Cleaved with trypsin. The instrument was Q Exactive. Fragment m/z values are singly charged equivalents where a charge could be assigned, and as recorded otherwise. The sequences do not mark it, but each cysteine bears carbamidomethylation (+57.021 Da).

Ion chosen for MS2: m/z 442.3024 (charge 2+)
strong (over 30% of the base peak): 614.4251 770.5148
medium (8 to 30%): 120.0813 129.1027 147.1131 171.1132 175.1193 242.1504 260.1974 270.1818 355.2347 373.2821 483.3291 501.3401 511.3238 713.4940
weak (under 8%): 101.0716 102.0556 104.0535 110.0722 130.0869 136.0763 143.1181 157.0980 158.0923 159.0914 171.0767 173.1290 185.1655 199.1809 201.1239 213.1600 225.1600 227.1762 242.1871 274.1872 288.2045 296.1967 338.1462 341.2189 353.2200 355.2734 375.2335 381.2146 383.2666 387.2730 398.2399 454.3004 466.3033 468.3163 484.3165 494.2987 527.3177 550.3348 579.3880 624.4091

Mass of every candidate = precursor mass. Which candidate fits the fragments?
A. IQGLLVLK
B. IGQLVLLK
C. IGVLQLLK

Candidate C, IGVLQLLK. Count of matched b and y ions: 5 for A, 8 for B and 12 for C.

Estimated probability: 0.99
Annotated peaks: 770.5148 -> y7, 614.4251 -> y5, 242.1504 -> internal-LQ, 713.4940 -> y6, 171.1132 -> b2, 511.3238 -> b5, 147.1131 -> y1, 373.2821 -> y3, 129.1027 -> y1-H2O, 270.1818 -> b3, 355.2347 -> internal-LQL, 260.1974 -> y2, 501.3401 -> y4, 483.3291 -> y4-H2O, 130.0869 -> y1-NH3, 398.2399 -> internal-GVLQ, 494.2987 -> b5-NH3, 484.3165 -> y4-NH3, 341.2189 -> internal-VLQ, 143.1181 -> a2, 624.4091 -> b6, 383.2666 -> b4, 185.1655 -> internal-VL-CO, 213.1600 -> internal-VL, 101.0716 -> Q immonium, 157.0980 -> internal-GV, 454.3004 -> internal-VLQL, 227.1762 -> internal-LL, 355.2734 -> y3-H2O, 199.1809 -> internal-LL-CO, 468.3163 -> internal-LQLL, 242.1871 -> a3